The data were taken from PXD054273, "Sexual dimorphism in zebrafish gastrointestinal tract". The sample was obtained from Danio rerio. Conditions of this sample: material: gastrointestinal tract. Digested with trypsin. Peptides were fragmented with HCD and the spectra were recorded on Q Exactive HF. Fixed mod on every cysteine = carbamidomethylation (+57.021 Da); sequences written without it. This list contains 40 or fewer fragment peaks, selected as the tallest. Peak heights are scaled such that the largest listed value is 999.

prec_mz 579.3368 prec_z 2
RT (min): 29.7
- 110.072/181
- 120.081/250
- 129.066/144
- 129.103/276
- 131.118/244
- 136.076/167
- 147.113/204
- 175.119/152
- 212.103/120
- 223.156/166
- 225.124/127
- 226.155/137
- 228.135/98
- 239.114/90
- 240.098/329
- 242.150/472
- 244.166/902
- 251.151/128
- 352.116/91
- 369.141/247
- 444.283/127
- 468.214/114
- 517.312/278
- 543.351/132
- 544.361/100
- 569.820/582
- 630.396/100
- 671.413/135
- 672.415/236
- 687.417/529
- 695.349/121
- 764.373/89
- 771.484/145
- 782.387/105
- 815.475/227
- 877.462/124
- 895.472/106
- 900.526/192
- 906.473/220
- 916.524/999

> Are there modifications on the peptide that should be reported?
The answer is no.

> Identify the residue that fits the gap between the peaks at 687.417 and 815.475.
The residue matching the gap of 128.058 is glutamine (Q), residue mass 128.059.

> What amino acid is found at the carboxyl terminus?
Arginine, R.

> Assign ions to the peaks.
175.119 is y1 | 225.124 is b2-NH3 | 228.135 is int. GLG | 242.150 is b2 | 517.312 is y5 | 630.396 is y6 | 687.417 is y7 | 815.475 is y8 | 916.524 is y9

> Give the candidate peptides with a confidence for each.
LQTQGLGTALR
Confidence in the match: 99%

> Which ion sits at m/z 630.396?
That's y6 at m/z 630.396, in other words the last 6 residues (LGTALR), charge 1+.

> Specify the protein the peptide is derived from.
ERO1-like protein beta isoform X1 (ero1b, A0A8M2BK75), residues 423 to 433.

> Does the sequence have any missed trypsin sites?
There are none.

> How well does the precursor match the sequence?
A theoretical m/z of 579.3355 puts the error at +2.3 ppm.